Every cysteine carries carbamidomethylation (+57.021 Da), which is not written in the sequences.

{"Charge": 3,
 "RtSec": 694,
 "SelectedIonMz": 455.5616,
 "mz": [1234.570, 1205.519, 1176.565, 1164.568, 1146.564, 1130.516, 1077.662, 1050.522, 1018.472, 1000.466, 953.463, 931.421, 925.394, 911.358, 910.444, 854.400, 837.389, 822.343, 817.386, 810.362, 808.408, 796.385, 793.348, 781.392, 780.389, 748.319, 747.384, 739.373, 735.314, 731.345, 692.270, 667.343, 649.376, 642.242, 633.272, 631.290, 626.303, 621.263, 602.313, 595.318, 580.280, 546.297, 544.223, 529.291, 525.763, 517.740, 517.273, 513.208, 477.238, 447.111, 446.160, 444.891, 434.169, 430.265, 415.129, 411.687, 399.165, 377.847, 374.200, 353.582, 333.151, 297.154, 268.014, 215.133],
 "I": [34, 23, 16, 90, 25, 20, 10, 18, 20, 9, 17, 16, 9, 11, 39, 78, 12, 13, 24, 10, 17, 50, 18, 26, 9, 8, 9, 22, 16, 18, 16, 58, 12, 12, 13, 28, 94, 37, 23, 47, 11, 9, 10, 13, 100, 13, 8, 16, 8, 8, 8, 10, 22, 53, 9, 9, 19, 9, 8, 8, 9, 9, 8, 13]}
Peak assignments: 430.265 [y4], 602.313 [y6 +GD], 739.373 [y7 +H], 854.400 [y8 +D], 953.463 [y9 +V], 477.238 [y9 2+], 1050.522 [y10 +P], 525.763 [y10 2+], 1164.568 [y11 +N], 1234.570 [y12-NH3], 297.154 [b3-H2O], 621.263 [internal-PVDHGD]
Top hit: LSNPVDHGDPVSK (prob. 99%)
Calculated monoisotopic mass: 1363.6732 Da | Cleavages seen: 7 of 12 | Order not shown by the fragments: L1-S2, G8-D9, P10-K13

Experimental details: The sample was obtained from Phytophthora nicotianae. Conditions of this sample: material: zoospore cell body membrane fraction; time: zoospore stage; medium: V8 liquid medium, then 2% water agar for 7 days, zoospores released in water; extract: membrane-enriched (Mem-PER), SDS-PAGE gel band in-gel tryptic digest. The protease used was trypsin. Measured on timsTOF Pro.